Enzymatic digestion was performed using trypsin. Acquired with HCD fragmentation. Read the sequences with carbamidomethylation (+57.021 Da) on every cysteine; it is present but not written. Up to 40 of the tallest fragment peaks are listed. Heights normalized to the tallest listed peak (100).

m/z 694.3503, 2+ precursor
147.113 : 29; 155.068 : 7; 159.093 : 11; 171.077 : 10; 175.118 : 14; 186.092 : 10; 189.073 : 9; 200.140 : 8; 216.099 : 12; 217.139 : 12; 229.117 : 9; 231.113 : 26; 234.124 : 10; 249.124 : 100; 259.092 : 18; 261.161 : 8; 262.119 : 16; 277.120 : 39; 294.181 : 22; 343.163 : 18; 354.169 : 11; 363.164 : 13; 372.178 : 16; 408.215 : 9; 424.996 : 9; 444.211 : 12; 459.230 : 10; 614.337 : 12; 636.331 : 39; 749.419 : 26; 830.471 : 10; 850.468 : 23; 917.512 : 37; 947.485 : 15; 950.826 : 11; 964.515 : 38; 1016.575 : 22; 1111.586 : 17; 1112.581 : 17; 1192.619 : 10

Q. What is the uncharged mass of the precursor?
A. From (m/z − 1.00728) × 2 we get 1386.686 Da.

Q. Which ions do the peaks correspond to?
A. y1 (147.113); internal-NT (216.099); internal-DI (229.117); internal-FN-CO (234.124); a2 (249.124); internal-IF (261.161); internal-FN (262.119); b2 (277.120); y2 (294.181); internal-LND (343.163); internal-FNT (363.164); internal-TLND (444.211); y5 (636.331); y6 (749.419); y7 (850.468); y8-NH3 (947.485); y8 (964.515); y9 (1111.586); y9 M+1 (1112.581)

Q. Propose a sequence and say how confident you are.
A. {"EFFNTLNDIFK": 0.99}

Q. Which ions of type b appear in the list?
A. b2.

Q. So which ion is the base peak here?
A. You are looking at a2 at m/z 249.124, which corresponds to the first 2 residues (EF), charge 1+, minus CO.